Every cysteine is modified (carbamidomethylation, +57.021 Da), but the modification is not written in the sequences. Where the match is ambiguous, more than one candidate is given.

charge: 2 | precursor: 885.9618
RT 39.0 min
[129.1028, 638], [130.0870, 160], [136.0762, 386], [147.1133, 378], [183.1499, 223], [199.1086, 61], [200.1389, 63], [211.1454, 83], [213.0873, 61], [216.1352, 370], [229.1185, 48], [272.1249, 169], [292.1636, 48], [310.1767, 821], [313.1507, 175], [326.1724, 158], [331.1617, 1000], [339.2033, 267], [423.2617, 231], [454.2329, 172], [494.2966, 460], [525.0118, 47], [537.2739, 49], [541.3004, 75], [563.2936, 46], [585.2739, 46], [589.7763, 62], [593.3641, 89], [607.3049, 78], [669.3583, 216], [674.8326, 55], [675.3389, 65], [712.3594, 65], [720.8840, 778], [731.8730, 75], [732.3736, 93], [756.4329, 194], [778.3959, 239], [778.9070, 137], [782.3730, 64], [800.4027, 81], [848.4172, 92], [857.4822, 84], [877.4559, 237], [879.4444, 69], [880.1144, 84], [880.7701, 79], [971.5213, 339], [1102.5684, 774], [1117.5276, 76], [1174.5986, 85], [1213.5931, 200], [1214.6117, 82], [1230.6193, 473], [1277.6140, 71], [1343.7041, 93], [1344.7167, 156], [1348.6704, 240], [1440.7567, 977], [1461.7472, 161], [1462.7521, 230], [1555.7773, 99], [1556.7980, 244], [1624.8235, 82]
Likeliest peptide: SKDPLQMNTYVALYK
Match confidence: confident, 99%
PTMs: none
Calculated monoisotopic mass: 1769.9022 Da
Mass error: +3.9 ppm
Matched intensity: 87%
Bonds covered: 13 of 14
Species: Homo sapiens
Observed mass: 1769.909 Da
Assigned peaks: 129.1028 -> y1-H2O, 130.0870 -> y1-NH3, 136.0762 -> imm Y, 147.1133 -> y1, 183.1499 -> internal-PL-CO, 199.1086 -> b2-NH3, 211.1454 -> internal-PL, 213.0873 -> internal-DP, 216.1352 -> b2, 292.1636 -> y2-H2O, 310.1767 -> y2, 313.1507 -> b3-H2O, 326.1724 -> internal-DPL, 331.1617 -> b3, 339.2033 -> internal-PLQ, 423.2617 -> y3, 454.2329 -> internal-DPLQ, 494.2966 -> y4, 541.3004 -> b5, 589.7763 -> b10^2, 593.3641 -> y5, 607.3049 -> y10-NH3^2, 669.3583 -> b6, 674.8326 -> b12^2, 675.3389 -> b12^2 iso1, 712.3594 -> y12-NH3^2, 720.8840 -> y12^2, 756.4329 -> y6, 778.3959 -> y13^2, 800.4027 -> b7, 857.4822 -> y7, 877.4559 -> prec-NH3^2, 971.5213 -> y8, 1102.5684 -> y9, 1213.5931 -> y10-NH3, 1230.6193 -> y10, 1277.6140 -> b11, 1343.7041 -> y11, 1348.6704 -> b12, 1440.7567 -> y12, 1461.7472 -> b13, 1462.7521 -> b13 iso1, 1555.7773 -> y13, 1624.8235 -> b14

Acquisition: Derived from Homo sapiens. Fragmentation = HCD.